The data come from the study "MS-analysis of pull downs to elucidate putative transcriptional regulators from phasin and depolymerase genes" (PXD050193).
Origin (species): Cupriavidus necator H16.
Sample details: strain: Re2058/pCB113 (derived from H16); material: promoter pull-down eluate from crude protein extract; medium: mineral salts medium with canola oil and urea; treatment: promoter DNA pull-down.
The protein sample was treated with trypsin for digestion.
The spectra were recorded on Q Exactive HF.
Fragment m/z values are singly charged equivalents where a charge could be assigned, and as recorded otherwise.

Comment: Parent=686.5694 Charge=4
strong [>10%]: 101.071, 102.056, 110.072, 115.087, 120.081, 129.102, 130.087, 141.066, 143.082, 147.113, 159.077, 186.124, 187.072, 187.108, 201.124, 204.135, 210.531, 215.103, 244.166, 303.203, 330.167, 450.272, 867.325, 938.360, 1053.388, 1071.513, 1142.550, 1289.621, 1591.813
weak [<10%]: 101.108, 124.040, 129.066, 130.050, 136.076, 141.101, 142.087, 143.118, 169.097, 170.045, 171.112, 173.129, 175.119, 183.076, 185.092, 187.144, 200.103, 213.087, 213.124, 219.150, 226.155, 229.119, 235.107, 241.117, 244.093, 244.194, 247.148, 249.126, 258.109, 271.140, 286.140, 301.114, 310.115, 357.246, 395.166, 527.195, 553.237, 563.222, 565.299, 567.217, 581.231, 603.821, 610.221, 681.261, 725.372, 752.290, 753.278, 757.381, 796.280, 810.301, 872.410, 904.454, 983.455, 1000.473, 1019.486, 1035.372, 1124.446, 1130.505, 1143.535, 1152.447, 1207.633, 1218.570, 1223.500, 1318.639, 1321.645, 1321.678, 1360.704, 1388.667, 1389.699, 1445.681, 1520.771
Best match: GEAGEHGDGGADVAAQN(+0.98)GDRVTLDFVGK - likely
Fragment matches: {"y1": 147.113, "y2": 204.135, "y3": 303.203, "y4": 450.272, "y5": 565.299, "y12": 1321.678, "y13++": 725.372, "y14": 1520.771, "y15": 1591.813, "b2": 187.072, "b3": 258.109, "b6": 581.231, "b8": 753.278, "b9": 810.301, "b10": 867.325, "b11": 938.360, "b12": 1053.388, "b12++": 527.195, "b13": 1152.447, "b14": 1223.500, "y1-H2O": 129.102, "y1-NH3": 130.087, "y2-H2O": 186.124, "y2-NH3": 187.108, "b6-H2O": 563.222, "b12-H2O": 1035.372, "a2": 159.077, "a6": 553.237, "internal AA-CO": 115.087, "internal AG": 129.066, "internal AA": 143.082, "internal VA-CO": 143.118, "internal VA": 171.112, "internal VT-CO": 173.129, "internal AQ": 200.103, "internal VT": 201.124, "internal DV": 215.103, "internal LD": 229.119, "internal QN(+0.98)": 244.093, "internal AAQ": 271.140, "internal ADV": 286.140, "internal QN(+0.98)G": 301.114, "internal HGD": 310.115, "internal TLD": 330.167, "internal AGEH": 395.166, "imm. Q": 101.071, "imm. K": 101.108, "imm. E": 102.056, "imm. H": 110.072, "imm. F": 120.081}